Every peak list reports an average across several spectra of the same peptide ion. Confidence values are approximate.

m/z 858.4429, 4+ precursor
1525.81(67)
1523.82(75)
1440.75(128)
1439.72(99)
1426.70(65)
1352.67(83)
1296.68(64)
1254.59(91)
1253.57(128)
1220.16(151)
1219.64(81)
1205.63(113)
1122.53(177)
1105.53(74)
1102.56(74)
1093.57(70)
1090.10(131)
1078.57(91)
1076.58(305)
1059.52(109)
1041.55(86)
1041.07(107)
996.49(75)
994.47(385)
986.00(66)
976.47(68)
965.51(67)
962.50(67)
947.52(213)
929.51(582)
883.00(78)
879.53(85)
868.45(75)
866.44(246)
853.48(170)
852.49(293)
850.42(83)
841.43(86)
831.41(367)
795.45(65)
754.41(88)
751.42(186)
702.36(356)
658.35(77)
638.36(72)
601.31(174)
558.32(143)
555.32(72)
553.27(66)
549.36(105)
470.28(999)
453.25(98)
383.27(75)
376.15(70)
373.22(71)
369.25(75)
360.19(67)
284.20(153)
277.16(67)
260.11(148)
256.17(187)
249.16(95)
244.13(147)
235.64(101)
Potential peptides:
1. AALLANKPVSQSDLNKIEWVMQYETMPPTR (prob. 90%)
Modifications: none | Molecular formula: C152H244N40O46S2 | Calculated mass: 3429.7425 Da | Intensity explained: 37% | Backbone bonds with an ion: 10 of 29
Peaks accounted for: y(4)^2+ = 235.64; b(3) = 256.17; internal MQ = 260.11; b(4) = 369.25; y(3) = 373.22; y(4)-17 = 453.25; y(4) = 470.28; y(5) = 601.31; y(6) = 702.36; y(7) = 831.41; y(8)-18 = 976.47; y(8) = 994.47; y(9) = 1122.53; y(10) = 1253.57; y(10) isotope = 1254.59

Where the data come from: Organism(s): Escherichia coli. Acquired with HCD fragmentation.